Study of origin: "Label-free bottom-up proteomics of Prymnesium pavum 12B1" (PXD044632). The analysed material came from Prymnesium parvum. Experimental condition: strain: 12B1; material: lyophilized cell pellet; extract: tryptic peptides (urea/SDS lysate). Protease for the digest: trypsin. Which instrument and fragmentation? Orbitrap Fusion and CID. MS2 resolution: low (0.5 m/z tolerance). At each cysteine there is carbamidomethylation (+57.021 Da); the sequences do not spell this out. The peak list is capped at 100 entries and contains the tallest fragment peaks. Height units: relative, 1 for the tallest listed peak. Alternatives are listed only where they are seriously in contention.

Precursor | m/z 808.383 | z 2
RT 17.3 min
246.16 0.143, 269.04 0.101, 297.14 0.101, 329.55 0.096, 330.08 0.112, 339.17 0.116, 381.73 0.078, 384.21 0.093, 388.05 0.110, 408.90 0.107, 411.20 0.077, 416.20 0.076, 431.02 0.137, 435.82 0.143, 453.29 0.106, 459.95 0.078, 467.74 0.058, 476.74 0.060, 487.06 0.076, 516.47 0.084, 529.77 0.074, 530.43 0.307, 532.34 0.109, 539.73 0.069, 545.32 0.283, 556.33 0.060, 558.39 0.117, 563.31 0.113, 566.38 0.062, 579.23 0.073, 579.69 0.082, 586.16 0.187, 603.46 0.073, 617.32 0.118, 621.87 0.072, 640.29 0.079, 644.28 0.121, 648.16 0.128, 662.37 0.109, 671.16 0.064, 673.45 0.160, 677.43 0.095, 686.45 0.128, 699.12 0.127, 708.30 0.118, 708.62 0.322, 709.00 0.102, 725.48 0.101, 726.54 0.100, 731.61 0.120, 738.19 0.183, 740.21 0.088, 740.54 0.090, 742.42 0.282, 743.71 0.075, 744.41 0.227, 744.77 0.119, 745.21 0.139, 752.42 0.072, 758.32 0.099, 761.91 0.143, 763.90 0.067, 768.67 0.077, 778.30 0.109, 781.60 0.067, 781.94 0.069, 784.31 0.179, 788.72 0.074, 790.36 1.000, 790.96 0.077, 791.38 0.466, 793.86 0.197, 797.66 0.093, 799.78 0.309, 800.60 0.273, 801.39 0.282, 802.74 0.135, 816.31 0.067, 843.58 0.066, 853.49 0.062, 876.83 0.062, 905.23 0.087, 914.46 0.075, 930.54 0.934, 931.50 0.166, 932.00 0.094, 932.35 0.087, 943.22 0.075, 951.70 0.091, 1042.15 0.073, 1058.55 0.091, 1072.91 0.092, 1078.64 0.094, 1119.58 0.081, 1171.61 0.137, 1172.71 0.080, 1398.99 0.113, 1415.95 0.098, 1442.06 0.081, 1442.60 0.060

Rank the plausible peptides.
AEEDLKEQQNANAR [99%]

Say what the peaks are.
| m/z | ion |
|---|---|
| 246.16 | y2 |
| 330.08 | b3 |
| 529.77 | y9^2 |
| 545.32 | y5 |
| 673.45 | y6 |
| 686.45 | b6 |
| 708.62 | y12^2 |
| 763.90 | y13-18^2 |
| 799.78 | precursor-18^2 |
| 801.39 | y7 |
| 930.54 | y8 |
| 931.50 | y8 M+1 |
| 1058.55 | y9 |
| 1171.61 | y10 |
| 1172.71 | y10 M+1 |

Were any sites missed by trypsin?
The enzyme failed to cut after K6, giving a count of 1.

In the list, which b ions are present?
b3 and b6.